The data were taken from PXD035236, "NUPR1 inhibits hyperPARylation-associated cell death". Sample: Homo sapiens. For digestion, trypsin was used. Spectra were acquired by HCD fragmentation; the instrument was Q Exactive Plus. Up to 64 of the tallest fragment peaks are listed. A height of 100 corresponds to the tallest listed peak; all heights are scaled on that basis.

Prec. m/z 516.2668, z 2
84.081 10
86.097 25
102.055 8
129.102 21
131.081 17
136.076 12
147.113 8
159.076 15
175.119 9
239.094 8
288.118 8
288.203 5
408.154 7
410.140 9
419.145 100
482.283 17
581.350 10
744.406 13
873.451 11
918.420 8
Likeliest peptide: SAEYVGHLR (99%)
Mass error: -0.5 ppm
Backbone bonds with an ion: 6 of 8
Stretches of unproven order: S1-A2, G6-H7
Ions assigned: imm L/I = 86.097, y4+ = 482.283, a2+ = 131.081, b2+ = 159.076, y6+ = 744.406, imm Y = 136.076, y7+ = 873.451, y5+ = 581.350, y1+ = 175.119, b3+ = 288.118, imm E = 102.055, y2+ = 288.203